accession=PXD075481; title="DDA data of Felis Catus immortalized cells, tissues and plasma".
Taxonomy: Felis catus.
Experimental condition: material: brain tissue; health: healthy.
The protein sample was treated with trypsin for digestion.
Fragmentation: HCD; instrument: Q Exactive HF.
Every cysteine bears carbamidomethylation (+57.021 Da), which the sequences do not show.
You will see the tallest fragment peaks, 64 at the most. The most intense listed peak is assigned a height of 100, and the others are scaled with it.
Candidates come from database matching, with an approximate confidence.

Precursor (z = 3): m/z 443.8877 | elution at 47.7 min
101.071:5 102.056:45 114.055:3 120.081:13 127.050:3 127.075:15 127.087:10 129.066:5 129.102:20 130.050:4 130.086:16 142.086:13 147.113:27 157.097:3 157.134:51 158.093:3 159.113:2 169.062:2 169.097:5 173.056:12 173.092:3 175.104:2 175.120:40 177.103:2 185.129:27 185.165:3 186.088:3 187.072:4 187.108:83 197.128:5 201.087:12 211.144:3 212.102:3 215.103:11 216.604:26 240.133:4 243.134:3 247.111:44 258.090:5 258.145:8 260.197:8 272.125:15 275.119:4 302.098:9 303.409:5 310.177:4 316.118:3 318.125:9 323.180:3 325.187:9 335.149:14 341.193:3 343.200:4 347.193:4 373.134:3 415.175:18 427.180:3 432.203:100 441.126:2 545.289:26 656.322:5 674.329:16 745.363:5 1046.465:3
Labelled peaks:
102.056: immonium E
129.102: int(VG-CO)
157.097: int(VG)
157.134: a2
158.093: y1-NH3
173.056: int(GD)
173.092: int(EA-CO)
175.120: y1
185.129: b2
201.087: int(EA)
211.144: int(LP)
216.604: y3²⁺
243.134: int(EL)
258.090: int(PC)
272.125: int(VGD)
302.098: int(GDE)
318.125: y2-NH3
335.149: y2
373.134: int(GDEA)
415.175: y3-NH3
432.203: y3
545.289: y4
656.322: b7
674.329: y5
745.363: y6
1046.465: y9
Hits: {"ALVGDEAELPCR": 0.99}
Formula: C55H92N16O20S
Calculated monoisotopic mass: 1328.6395 Da
Mass error: +1.4 ppm
Explained intensity: 58%
Cleavages seen: 8 of 11
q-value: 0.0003
Order not shown by the fragments: A1-L2, G4-E6